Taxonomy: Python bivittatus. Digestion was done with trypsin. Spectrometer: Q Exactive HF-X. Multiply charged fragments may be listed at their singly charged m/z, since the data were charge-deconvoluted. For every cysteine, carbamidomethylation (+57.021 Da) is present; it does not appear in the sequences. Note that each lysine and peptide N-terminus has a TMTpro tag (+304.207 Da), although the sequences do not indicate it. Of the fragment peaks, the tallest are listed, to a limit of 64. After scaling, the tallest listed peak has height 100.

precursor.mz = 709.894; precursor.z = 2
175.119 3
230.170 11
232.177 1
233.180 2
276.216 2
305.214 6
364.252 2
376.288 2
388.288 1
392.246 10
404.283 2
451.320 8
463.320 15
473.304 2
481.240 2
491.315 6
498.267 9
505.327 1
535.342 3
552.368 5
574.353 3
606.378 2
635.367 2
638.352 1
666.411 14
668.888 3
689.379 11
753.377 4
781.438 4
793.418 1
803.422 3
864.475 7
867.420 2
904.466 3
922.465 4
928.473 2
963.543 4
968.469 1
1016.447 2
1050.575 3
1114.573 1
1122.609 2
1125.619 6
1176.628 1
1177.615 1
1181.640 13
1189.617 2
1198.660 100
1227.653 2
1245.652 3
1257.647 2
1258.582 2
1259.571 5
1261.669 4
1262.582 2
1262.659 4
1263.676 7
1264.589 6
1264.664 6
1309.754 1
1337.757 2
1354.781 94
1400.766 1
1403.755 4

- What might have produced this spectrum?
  {"SVM[Oxidation]DNTK": 0.99}

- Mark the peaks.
  m/z 451.320: y(1) +K
m/z 552.368: y(2) +T
m/z 666.411: y(3) +N
m/z 781.438: y(4) +D
m/z 928.473: y(5) +M[Oxidation]
m/z 392.246: b(1) +S
m/z 491.315: b(2) +V
m/z 638.352: b(3) +M[Oxidation]
m/z 753.377: b(4) +D
m/z 867.420: b(5) +N
m/z 968.469: b(6) +T
m/z 535.342: y(2)-NH3
m/z 864.475: y(5)-CH4SO
m/z 963.543: y(6)-CH4SO
m/z 473.304: b(2)-H2O
m/z 574.353: b(3)-CH4SO
m/z 689.379: b(4)-CH4SO
m/z 803.422: b(5)-CH4SO
m/z 904.466: b(6)-CH4SO
m/z 364.252: a(1)
m/z 463.320: a(2)
m/z 305.214: tag ion

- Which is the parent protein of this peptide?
  Cytochrome b-c1 complex subunit Rieske, mitochondrial (LOC103050017, A0A9F2WG51), residues 13 to 19.

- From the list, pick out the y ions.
  y1, y2, y3, y4 and y5.

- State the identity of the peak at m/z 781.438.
  Ion: y(4). m/z: 781.438. Corresponds to the last 4 residues (DNTK), charge 1+.